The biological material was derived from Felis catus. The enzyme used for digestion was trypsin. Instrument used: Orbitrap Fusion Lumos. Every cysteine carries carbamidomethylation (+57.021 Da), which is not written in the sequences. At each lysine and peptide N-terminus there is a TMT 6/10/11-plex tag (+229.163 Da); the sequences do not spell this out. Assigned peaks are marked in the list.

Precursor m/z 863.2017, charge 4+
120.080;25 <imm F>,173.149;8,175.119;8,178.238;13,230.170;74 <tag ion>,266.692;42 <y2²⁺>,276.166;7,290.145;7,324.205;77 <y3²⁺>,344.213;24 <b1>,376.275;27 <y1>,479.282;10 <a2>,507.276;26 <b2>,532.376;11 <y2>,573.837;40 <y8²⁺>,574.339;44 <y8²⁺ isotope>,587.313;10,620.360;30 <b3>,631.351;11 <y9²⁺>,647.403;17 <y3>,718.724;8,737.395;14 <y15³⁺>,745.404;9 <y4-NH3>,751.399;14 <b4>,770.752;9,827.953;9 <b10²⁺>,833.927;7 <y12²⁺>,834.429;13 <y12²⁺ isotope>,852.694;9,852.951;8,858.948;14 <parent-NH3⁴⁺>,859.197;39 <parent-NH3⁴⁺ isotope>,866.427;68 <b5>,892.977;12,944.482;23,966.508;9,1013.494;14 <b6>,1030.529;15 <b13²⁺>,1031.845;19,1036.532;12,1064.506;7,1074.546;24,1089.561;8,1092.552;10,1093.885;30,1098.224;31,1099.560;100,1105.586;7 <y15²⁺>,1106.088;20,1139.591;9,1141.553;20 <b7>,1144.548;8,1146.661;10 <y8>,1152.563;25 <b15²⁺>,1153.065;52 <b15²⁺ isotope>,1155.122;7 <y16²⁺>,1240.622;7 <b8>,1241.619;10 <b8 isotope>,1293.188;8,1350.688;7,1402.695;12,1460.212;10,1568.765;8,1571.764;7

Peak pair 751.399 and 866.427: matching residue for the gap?
Gap 115.028: aspartate (D), residue mass 115.027.

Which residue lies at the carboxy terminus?
Lysine, written K.

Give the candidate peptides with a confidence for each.
NYIMDFQVGKEFEEDLTGIDDRK, 99%

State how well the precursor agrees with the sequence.
Since the calculated m/z is 863.2021, the error works out to -0.5 ppm.

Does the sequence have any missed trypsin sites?
The sequence shows 2: after K10 and R22.